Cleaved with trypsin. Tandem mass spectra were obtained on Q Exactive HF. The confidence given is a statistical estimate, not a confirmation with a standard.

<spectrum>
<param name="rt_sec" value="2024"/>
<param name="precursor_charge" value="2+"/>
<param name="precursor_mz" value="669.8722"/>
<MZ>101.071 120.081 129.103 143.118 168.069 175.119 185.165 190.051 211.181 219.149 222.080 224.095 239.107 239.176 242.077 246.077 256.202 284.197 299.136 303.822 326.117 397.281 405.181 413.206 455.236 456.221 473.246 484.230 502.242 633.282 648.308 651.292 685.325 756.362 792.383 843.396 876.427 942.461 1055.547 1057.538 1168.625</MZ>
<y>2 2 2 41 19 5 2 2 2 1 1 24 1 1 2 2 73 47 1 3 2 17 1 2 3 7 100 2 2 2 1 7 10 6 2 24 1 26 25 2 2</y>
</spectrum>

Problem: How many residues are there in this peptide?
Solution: It has 12 residues.

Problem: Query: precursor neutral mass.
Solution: Taking the proton mass 1.00728 off the m/z and then multiplying by 2 gives 1337.730 Da.

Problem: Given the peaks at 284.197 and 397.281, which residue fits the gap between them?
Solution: Spacing 113.084 -> leucine or isoleucine (L/I), residue mass 113.084.

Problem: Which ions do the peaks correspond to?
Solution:
- 143.118: a1
- 175.119: y1
- 256.202: a2
- 284.197: b2
- 299.136: internal PSN
- 397.281: b3
- 455.236: y4-H2O
- 456.221: y4-NH3
- 473.246: y4
- 685.325: y6
- 756.362: y7
- 843.396: y8
- 942.461: y9
- 1055.547: y10
- 1168.625: y11

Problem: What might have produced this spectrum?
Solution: [+57.0215]-LLIVSAPDPSNR
Confidence: very likely, 85%
Other possibilities: none of these [long shot, 15%]

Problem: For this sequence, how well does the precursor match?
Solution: The calculated value is m/z 669.8724, and the resulting error is -0.3 ppm.

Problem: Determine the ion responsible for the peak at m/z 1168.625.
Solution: The peak at m/z 1168.625 comes from y11, that is, the last 11 residues (LIVSAPDPSNR), charge 1+.

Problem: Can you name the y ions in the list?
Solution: y1, y4, y6, y7, y8, y9, y10 and y11.

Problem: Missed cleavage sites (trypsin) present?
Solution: No missed sites.